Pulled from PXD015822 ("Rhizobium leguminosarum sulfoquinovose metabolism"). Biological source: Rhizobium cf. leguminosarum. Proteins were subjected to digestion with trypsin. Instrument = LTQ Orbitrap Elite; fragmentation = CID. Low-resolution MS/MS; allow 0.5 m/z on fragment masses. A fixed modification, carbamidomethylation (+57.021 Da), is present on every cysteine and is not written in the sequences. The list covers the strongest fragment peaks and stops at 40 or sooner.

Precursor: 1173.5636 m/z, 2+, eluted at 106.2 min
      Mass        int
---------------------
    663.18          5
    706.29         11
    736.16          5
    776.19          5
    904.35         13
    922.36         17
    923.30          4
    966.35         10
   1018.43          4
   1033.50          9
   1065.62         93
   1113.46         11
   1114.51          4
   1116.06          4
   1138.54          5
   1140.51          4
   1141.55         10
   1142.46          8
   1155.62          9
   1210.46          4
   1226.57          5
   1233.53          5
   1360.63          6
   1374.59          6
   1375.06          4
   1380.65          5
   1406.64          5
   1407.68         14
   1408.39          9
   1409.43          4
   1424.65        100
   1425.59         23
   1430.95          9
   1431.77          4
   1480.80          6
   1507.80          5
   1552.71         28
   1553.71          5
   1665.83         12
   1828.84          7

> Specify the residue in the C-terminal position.
Arginine [R].

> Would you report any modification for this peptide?
Yes, as follows: oxidation on M19.

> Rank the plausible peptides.
DTPGFYLQPTLFTEATNQM(ox)R
How sure: fairly confident

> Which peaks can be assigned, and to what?
736.16 y6
966.35 y8 +TE
1113.46 y9 +F
1226.57 y10 +L
1424.65 y12 +PT
1552.71 y13 +Q
1665.83 y14 +L
1828.84 y15 +Y
1065.62 y18^2 +PGF
1116.06 y19^2 +T
922.36 b8
1233.53 b11 +PTL
1380.65 b12 +F
1406.64 y12-H2O
1407.68 y12-NH3
663.18 b6-H2O
776.19 b7-H2O
904.35 b8-H2O
923.30 b8 13C
1114.51 y9 13C
1425.59 y12 13C
1553.71 y13 13C